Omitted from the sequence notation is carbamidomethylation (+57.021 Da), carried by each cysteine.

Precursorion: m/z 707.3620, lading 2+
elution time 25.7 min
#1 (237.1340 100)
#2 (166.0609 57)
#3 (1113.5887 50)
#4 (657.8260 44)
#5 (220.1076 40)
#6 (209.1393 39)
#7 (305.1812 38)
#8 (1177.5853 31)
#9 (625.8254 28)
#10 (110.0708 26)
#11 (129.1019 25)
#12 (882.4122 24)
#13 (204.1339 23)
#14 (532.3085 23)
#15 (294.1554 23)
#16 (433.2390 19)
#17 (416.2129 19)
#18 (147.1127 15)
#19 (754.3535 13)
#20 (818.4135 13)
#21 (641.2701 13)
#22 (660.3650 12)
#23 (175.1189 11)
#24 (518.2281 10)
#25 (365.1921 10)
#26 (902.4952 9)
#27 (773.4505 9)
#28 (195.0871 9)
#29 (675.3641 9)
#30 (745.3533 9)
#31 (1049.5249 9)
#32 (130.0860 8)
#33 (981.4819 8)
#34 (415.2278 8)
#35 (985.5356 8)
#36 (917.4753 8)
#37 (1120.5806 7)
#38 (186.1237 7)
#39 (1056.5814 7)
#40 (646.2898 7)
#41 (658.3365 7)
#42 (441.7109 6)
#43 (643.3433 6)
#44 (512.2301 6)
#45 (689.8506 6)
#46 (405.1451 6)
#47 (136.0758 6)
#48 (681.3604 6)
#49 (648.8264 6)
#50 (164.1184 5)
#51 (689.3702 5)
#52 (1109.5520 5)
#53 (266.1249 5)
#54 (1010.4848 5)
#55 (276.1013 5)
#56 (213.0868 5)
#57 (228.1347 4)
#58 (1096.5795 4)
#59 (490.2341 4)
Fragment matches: [(147.1127, "y_1 +K"), (204.1339, "y_2 +G"), (305.1812, "y_3 +T"), (433.2390, "y_4 +Q"), (532.3085, "y_5 +V"), (660.3650, "y_6 +Q"), (773.4505, "y_7 +L"), (902.4952, "y_8 +E"), (1049.5249, "y_9 +M(ox)"), (1177.5853, "y_11 +GA"), (657.8260, "y_12²⁺ +H"), (237.1340, "b_2 +VH"), (294.1554, "b_3 +G"), (365.1921, "b_4 +A"), (512.2301, "b_5 +M(ox)"), (641.2701, "b_6 +E"), (754.3535, "b_7 +L"), (882.4122, "b_8 +Q"), (441.7109, "b_8²⁺"), (981.4819, "b_9 +V"), (129.1019, "y_1-H2O"), (130.0860, "y_1-NH3"), (186.1237, "y_2-H2O"), (415.2278, "y_4-H2O"), (416.2129, "y_4-NH3"), (643.3433, "y_6-NH3"), (985.5356, "y_9-CH4SO"), (1113.5887, "y_11-CH4SO"), (625.8254, "y_12-CH4SO²⁺"), (648.8264, "y_12-H2O²⁺"), (818.4135, "b_8-CH4SO"), (209.1393, "a_2"), (675.3641, "precursor-CH4SO²⁺"), (195.0871, "internal-HG"), (228.1347, "internal-QV"), (266.1249, "internal-HGA"), (276.1013, "internal-GAM(ox)"), (405.1451, "internal-GAM(ox)E"), (518.2281, "internal-M(ox)ELQ"), (110.0708, "immonium H")]
Top hit: VHGAM(ox)ELQVQTGK (99%)
Monoisotopic mass: 1412.7082 Da | Precursor mass error: +0.9 ppm | Explained intensity: 78% | Bond coverage: 12 of 12 | Protein: V-type immunoglobulin domain-containing suppressor of T-cell activation (VSIR, Q9H7M9) | Location: 160-172 | Species: Homo sapiens | Precursor neutral mass: 1412.709 Da | Residues whose order the peaks leave open: none

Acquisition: The sample under study is from Homo sapiens. Sample details: clinical group: histologically normal; time: adult; material: platelets; extract: SDS-PAGE gel protein fractionation; method: gel fractionation, LTQ Orbitrap Elite; fraction: 11. Proteolysis was carried out with trypsin. These are HCD spectra.